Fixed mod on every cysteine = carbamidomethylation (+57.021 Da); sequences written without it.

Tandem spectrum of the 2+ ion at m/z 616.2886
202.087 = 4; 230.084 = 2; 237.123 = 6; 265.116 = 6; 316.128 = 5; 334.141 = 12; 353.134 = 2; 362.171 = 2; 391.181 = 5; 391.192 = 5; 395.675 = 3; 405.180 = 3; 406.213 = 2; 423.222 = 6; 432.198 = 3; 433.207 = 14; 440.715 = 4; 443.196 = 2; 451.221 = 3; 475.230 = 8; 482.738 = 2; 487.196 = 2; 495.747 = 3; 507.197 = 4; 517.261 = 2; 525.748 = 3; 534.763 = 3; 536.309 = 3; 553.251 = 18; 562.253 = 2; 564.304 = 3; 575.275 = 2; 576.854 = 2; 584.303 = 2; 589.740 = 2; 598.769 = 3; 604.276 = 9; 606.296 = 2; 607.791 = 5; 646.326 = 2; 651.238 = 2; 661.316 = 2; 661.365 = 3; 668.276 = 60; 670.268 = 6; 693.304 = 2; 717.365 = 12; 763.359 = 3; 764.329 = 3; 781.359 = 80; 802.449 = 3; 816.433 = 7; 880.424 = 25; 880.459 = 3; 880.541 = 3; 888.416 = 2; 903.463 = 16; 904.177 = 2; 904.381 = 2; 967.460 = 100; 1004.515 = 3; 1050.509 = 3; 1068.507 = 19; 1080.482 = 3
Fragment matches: y3 +MQK (406.213) | y4 +M[Oxidation] (553.251) | y5 +D (668.276) | y6 +I (781.359) | y6++ (391.181) | y7 +V (880.424) | y7++ (440.715) | y8 +S (967.460) | y9 +T (1068.507) | y9++ (534.763) | b2 +YT (265.116) | b4 +SV (451.221) | b5 +I (564.304) | y5-CH4SO (604.276) | y5-NH3 (651.238) | y6-CH4SO (717.365) | y6-H2O (763.359) | y6-NH3 (764.329) | y7-CH4SO (816.433) | y7-NH3++ (432.198) | y8-CH4SO (903.463) | y8-H2O++ (475.230) | y9-CH4SO (1004.515) | y9-H2O (1050.509) | y9-H2O++ (525.748) | b3-H2O (334.141) | b4-H2O (433.207) | b6-H2O (661.316) | a2 (237.123) | a4 (423.222) | a5 (536.309) | internal-IDM[Oxidation]M (507.197)
Best match: YTSVIDM[Oxidation]MQK (moderate, 70%); or YTSVIDMM[Oxidation]QK (very low, 30%)
The peaks do not settle the modification site.
Observed mass: 1230.563 Da

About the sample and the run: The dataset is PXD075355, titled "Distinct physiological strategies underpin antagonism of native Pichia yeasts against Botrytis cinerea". The study's record names Pichia kudriavzevii and Pichia kluyveri. The sample: material: cells from culture; treatment: mono-culture. The peptides come from proteins digested with trypsin. MS instrument: timsTOF Pro.